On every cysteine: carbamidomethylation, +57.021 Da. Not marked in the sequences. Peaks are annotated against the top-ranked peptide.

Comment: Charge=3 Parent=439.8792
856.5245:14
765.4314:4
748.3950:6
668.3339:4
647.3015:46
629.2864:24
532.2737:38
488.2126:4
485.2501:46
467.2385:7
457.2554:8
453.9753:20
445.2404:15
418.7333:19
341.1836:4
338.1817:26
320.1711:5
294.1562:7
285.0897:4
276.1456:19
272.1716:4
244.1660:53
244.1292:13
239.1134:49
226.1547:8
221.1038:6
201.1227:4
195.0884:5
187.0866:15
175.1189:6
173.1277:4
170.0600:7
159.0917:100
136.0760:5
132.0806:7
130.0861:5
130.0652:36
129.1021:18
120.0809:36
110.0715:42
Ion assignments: 110.0715 [imm H], 120.0809 [imm F], 129.1021 [y1-H2O], 130.0861 [y1-NH3], 159.0917 [imm W], 173.1277 [int TV-CO], 201.1227 [int TV], 221.1038 [b2-H2O], 226.1547 [y2-H2O], 239.1134 [b2], 244.1660 [y2], 320.1711 [b3-H2O], 338.1817 [b3], 341.1836 [y3-NH3], 445.2404 [y4], 457.2554 [a4], 467.2385 [b4-H2O], 485.2501 [b4], 532.2737 [y5], 629.2864 [y6-H2O], 647.3015 [y6]
Sequence: HTVFWN[+0.9840]SSNPK
Estimated confidence: 0.99
Mods: deamidation on N6
Chemical formula: C60H84N16O18
Intensity explained: 73%
Cleavages seen: 7 of 10
Precursor neutral mass: 1316.616 Da

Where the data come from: Derived from Homo sapiens. The sample was digested using trypsin. The technique used to fragment the peptides was HCD.